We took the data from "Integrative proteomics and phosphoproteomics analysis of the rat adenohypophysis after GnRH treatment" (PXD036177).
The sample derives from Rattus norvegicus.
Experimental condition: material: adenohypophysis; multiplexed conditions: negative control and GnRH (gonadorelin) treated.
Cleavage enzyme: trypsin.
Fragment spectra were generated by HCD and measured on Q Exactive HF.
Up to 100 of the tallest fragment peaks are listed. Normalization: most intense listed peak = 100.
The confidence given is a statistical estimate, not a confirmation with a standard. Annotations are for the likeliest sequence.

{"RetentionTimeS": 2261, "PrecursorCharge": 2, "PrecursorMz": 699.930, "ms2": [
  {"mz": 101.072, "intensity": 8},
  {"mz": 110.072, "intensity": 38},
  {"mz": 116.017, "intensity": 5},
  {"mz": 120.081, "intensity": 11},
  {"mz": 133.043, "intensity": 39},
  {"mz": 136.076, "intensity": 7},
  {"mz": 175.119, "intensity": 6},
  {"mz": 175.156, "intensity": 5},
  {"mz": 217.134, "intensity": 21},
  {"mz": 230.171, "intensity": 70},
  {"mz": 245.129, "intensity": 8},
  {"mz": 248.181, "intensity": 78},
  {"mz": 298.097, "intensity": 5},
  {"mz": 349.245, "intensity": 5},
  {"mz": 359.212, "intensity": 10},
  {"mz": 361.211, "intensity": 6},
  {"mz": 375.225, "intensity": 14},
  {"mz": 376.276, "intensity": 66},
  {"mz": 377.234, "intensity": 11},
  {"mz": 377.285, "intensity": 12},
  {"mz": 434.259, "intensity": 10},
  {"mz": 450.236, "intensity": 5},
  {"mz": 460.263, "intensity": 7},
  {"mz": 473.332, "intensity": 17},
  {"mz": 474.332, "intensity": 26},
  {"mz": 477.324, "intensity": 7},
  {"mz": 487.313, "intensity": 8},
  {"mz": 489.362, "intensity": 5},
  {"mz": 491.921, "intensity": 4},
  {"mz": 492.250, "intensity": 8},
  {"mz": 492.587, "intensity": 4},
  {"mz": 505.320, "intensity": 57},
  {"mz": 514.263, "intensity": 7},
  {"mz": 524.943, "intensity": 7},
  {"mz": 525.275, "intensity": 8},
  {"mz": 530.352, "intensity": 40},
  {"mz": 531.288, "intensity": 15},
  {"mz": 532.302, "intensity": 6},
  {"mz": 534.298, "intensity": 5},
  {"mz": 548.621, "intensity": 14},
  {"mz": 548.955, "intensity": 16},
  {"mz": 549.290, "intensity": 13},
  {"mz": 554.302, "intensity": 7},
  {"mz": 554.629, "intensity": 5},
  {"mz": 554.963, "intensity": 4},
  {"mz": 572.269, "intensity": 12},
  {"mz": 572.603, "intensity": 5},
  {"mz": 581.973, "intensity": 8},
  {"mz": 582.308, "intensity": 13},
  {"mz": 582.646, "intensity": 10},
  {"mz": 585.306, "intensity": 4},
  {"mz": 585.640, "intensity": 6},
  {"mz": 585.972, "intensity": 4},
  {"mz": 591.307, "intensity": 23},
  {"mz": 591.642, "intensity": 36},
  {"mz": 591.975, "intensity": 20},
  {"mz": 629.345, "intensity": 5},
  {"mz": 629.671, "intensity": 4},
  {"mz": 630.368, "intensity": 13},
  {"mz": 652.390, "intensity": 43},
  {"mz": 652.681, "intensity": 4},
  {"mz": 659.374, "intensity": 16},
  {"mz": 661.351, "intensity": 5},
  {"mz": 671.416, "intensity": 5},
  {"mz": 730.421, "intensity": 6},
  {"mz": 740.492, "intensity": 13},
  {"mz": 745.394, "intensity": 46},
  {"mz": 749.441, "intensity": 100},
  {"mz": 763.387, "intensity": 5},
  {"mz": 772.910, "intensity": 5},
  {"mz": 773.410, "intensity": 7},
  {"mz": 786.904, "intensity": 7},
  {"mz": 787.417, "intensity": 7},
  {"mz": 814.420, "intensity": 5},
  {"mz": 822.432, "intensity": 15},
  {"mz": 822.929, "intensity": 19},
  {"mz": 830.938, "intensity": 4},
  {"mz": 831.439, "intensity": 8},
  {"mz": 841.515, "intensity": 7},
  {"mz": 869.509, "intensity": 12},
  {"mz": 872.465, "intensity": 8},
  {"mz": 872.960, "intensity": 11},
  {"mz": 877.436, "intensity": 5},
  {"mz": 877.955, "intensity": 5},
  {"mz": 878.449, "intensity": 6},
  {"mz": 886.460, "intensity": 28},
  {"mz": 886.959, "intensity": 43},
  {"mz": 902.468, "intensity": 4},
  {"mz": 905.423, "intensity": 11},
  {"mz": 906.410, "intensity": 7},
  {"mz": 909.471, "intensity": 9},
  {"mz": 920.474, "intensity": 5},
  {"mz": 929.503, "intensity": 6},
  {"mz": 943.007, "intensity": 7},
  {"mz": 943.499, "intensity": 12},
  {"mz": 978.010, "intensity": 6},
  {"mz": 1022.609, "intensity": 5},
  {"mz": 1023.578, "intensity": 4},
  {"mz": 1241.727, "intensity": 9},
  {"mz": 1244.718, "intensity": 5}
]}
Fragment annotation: [(101.072, "Imm-Q"), (120.081, "Imm-F"), (230.171, "whole tag"), (349.245, "a(1)"), (376.276, "y(1)"), (377.234, "b(1)"), (434.259, "b(2)"), (530.352, "y(3)"), (659.374, "b(4)"), (740.492, "y(5)"), (841.515, "a(6)"), (869.509, "b(6)"), (1022.609, "y(8)"), (1023.578, "b(8)")]
Peptide call: [TMT6plex]-FGPQPIPGK[TMT6plex], 0.90
Calculated monoisotopic mass: 1397.8437 Da
Cleavages seen: 5 of 8
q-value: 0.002
Measured neutral mass: 1397.845 Da
Order not fixed by the main ion series: P3-Q4, P5-I6, P7-G8